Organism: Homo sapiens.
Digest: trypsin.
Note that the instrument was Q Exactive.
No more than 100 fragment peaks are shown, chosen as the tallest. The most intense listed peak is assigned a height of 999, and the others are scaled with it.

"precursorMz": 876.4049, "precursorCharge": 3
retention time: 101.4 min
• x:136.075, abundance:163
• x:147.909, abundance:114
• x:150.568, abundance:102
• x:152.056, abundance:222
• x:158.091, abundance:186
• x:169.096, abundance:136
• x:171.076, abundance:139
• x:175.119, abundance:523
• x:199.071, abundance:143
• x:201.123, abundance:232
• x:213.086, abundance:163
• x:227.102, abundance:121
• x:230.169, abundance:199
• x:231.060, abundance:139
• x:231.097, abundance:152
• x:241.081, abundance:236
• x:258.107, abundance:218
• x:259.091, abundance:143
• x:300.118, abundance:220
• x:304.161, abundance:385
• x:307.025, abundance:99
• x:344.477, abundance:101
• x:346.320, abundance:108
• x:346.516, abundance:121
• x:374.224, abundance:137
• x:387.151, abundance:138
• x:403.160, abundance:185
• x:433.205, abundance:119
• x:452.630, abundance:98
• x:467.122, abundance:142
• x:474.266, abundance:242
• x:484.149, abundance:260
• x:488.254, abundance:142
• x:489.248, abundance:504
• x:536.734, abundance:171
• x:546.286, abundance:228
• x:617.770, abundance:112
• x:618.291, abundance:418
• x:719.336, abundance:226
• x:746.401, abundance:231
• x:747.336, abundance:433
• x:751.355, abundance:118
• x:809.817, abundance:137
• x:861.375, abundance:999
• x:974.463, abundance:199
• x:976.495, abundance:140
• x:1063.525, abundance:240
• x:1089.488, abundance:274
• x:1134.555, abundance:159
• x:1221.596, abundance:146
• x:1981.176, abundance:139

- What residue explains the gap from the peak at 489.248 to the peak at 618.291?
  Spacing 129.043 -> glutamate (E), residue mass 129.043.

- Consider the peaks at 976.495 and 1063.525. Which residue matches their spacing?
  Observed 87.030, residue mass 87.032, matched to serine (S).

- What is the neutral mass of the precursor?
  2626.193 Da, calculated as (m/z − 1.00728) × 3.

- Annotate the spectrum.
  y1 +R 175.119, y2 +E 304.161, y3 +E 433.205, y4 +L 546.286, y6 +SL 746.401, y8 +TE 976.495, y9 +S 1063.525, y10 +A 1134.555, y11 +S 1221.596, b2 +[TMT6plex]-GS 374.224, b3 +D 489.248, b4 +E 618.291, b5 +E 747.336, b6 +N 861.375, b7 +L 974.463, b8 +D 1089.488, y1-NH3 158.091, a5 719.336, int(SL) 201.123, int(ET-H2O) 213.086, int(ET) 231.097, int(EE-H2O) 241.081, int(EE) 259.091, tag ion 230.169

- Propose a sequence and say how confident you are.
  [TMT6plex]-GSDEENLDSETSASTESLLEER (confidence 0.99)

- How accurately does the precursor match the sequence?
  The expected m/z is 876.4050, making the error -0.1 ppm.

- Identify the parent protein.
  Unconventional myosin-IXb (MYO9B, Q13459), residues 1991 to 2012.

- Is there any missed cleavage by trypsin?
  No, none.